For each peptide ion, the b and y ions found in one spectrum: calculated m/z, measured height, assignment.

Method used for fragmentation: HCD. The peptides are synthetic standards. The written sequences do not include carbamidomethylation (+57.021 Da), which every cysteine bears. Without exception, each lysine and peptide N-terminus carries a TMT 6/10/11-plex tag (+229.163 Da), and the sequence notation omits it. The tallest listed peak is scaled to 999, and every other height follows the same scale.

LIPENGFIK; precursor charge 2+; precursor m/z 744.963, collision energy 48
343.254 999 b1
376.276 260 y1
456.338 190 b2
489.360 120 y2
636.428 30 y3
682.434 10 b4
693.450 40 y4
807.493 30 y5
853.498 10 b6
936.535 10 y6
1033.588 30 y7

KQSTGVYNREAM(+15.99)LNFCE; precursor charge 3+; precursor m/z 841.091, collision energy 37
148.060 190 y1
294.218 130 b1 2+
308.091 999 y2
358.247 170 b2 2+
401.763 210 b3 2+
452.287 170 b4 2+
455.159 90 y3
480.798 440 b5 2+
530.332 340 b6 2+
587.428 200 b1
611.863 180 b7 2+
668.885 140 b8 2+
715.487 70 b2
746.935 100 b9 2+
802.519 30 b3
811.457 140 b10 2+
846.975 190 b11 2+
903.566 40 b4
920.493 60 b12 2+
960.588 50 b5
1034.057 90 b14 2+
1059.656 60 b6

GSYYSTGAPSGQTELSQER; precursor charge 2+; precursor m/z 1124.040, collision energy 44
175.119 669 y1
287.192 529 b1
304.162 80 y2
374.224 999 b2
432.220 80 y3
519.252 190 y4
537.287 829 b3
632.336 330 y5
700.350 599 b4
761.379 60 y6
787.382 390 b5
862.427 90 y7
888.430 260 b6
945.452 689 b7
1016.489 400 b8
1047.506 60 y9
1134.539 70 y10
1231.591 220 y11
1359.650 130 y13
1547.730 90 y15

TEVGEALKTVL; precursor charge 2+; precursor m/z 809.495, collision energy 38
231.170 60 y2
331.218 420 b1
332.218 30 y3
460.260 999 b2
559.329 400 b3
616.350 170 b4
643.890 859 b8 2+
644.390 330 y10 2+
689.476 290 y4
694.414 839 b9 2+
743.948 539 b10 2+
745.393 420 b5
802.560 160 y5
816.430 390 b6
873.597 190 y6
929.514 220 b7
1002.640 50 y7
1059.661 250 y8
1158.729 150 y9
1286.772 20 b8
1287.772 100 y10

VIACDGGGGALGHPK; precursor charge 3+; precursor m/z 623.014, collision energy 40
237.168 20 y2 2+
305.697 40 y3 2+
329.239 140 b1
376.276 180 y1
442.323 150 b2
473.328 999 y2
513.360 170 b3
667.409 60 y4
673.390 60 b4
780.493 20 y5
788.417 110 b5
845.439 30 b6
902.460 30 b7
959.482 40 b8
1016.503 140 b9
1087.540 130 b10
1200.624 30 b11
1257.646 40 b12

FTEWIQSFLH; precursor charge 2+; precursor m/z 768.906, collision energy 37
156.077 999 y1
269.161 230 y2
377.239 90 b1
416.229 30 y3
478.286 50 b2
503.261 40 y4
607.329 340 b3
793.408 619 b4
906.492 390 b5
1034.551 200 b6
1121.583 200 b7
1268.651 70 b8
1381.735 40 b9

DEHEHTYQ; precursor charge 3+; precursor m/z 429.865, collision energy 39
147.076 549 y1
306.153 280 b3 2+
310.140 40 y2
345.197 749 b1
370.674 300 b4 2+
439.204 879 b5 2+
474.240 689 b2
489.728 120 b6 2+
548.246 60 y4
571.259 20 b7 2+
611.299 679 b3
740.341 999 b4